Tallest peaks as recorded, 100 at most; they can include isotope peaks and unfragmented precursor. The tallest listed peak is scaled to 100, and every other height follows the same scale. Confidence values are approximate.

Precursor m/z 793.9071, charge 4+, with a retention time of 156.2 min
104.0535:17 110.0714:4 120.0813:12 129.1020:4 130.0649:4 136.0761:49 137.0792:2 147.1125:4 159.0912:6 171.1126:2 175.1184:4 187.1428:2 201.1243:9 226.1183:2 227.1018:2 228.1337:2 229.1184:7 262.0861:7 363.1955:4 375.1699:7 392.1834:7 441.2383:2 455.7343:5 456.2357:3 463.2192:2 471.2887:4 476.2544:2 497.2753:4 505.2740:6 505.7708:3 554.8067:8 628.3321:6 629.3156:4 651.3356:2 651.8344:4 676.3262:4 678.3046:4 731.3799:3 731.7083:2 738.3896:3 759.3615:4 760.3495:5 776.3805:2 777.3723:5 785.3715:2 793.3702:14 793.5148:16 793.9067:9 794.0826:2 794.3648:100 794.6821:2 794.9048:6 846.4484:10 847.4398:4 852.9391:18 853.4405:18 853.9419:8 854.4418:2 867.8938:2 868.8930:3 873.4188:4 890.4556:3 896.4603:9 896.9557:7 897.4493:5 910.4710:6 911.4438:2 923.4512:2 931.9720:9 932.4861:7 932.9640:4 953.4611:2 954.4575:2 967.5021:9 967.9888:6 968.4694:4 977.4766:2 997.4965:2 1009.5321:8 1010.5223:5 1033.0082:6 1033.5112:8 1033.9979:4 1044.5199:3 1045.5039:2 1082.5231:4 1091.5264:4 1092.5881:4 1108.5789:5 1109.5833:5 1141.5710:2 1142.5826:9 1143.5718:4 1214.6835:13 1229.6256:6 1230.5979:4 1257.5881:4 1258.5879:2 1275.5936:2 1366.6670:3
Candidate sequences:
1) TPTTNLPQGVVMAASPGALHSPQQLAEEATR (prob. 90%)
PTMs: none
Monoisotopic mass: 3171.5983 Da
Mass error: +0.3 ppm
Intensity explained: 31%
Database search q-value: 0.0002
Precursor neutral mass: 3171.599 Da
Order taken from the database: T1-L6, P7-G9, P16-L19, P22-L25, A26-E27, E28-T30
Annotation: 852.9391 = y16^2+; 853.4405 = y16^2+ M+1; 104.0535 = imm M; 793.9067 = p^4+; 896.4603 = y17^2+; 967.5021 = y19^2+; 931.9720 = y18^2+; 1142.5826 = y10; 1033.5112 = y20^2+ M+1; 1009.5321 = b10; 853.9419 = y16^2+ M+2; 896.9557 = y17^2+ M+1; 910.4710 = b9; 1033.0082 = y20^2+; 1229.6256 = y11; 628.3321 = b6; 1108.5789 = b11; 1109.5833 = b11 M+1; 897.4493 = y17^2+ M+2; 1082.5231 = y21^2+; 110.0714 = imm H; 175.1184 = y1; 676.3262 = y6; 1366.6670 = y12; 731.3799 = y13-H2O^2+; 854.4418 = y16^2+ M+3; 923.4512 = y18-NH3^2+; 226.1183 = int PGA; 171.1126 = a2; 476.2544 = y4

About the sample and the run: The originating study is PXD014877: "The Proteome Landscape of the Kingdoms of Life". Conditions of this sample: organism: Gallus gallus; fraction: high-pH fraction 7. Digested with trypsin. Acquisition details: instrument Q Exactive, fragmentation HCD.